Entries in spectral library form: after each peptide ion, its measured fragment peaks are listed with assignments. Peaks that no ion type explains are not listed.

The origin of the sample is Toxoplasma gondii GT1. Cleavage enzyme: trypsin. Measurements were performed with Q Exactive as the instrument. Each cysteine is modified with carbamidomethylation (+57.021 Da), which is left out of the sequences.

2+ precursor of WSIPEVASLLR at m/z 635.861
102.055 [3.12] = imm(E)
159.078 [3.91] = int. AS
159.091 [13.44] = imm(W)
175.119 [13.89] = y1
183.149 [5.22] = int. IP-CO
199.108 [5.04] = int. PE-CO
199.179 [7.48] = int. LL-CO
201.123 [6.17] = int. SI
211.144 [4.14] = int. IP
227.104 [8.88] = int. PE
227.176 [5.17] = int. LL
229.119 [4.56] = int. EV
246.126 [19.62] = a2
256.107 [23.02] = b2-H2O
274.118 [17.24] = b2
326.171 [3.08] = int. PEV
369.191 [8.56] = b3-H2O
442.762 [16.32] = y8 2+
559.358 [8.90] = y5
658.420 [15.56] = y6
787.467 [8.01] = y7
884.518 [100.00] = y8
1084.637 [5.74] = y10
Estimated probability: 99%

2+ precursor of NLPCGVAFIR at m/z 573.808
86.097 [88.87] = imm(L/I)
87.056 [4.15] = a1
120.081 [38.87] = imm(F)
129.102 [100.00] = int. GV-CO
133.043 [4.07] = imm(C(cam))
143.118 [12.04] = int. VA-CO
157.097 [4.20] = int. GV
171.113 [5.09] = int. VA
175.119 [21.96] = y1
200.140 [56.93] = a2
228.135 [7.51] = b2
230.096 [7.73] = int. PC-CO
258.090 [10.83] = int. PC
414.184 [5.51] = int. PCGV
460.245 [38.33] = y8 2+
506.309 [7.21] = y4
662.401 [26.39] = y6
822.429 [29.88] = y7
919.482 [60.50] = y8
Estimated probability: 99%

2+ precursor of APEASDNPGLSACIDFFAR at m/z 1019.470
141.102 [6.09] = a2
169.096 [9.84] = b2
175.118 [9.08] = y1
201.086 [3.33] = int. EA
227.102 [11.85] = int. PE
246.157 [5.20] = y2
298.139 [23.34] = b3
369.175 [9.64] = b4
385.170 [6.19] = int. PEAS
393.224 [7.16] = y3
500.196 [9.78] = int. PEASD
540.292 [22.73] = y4
571.232 [11.69] = b6
655.318 [10.00] = y5
657.277 [3.65] = a7
668.252 [6.67] = b7-NH3
677.328 [12.33] = y12 2+
685.270 [9.75] = b7
768.406 [4.92] = y6
928.432 [11.77] = y7
999.470 [13.85] = y8
1086.501 [38.79] = y9
1199.577 [11.97] = y10
1256.604 [12.29] = y11
1336.619 [10.14] = y12-NH3
1353.658 [100.00] = y12
1450.668 [6.49] = y13-NH3
1467.697 [17.14] = y13
1582.717 [14.12] = y14
1669.743 [16.42] = y15
1740.781 [10.32] = y16
Estimated probability: 99%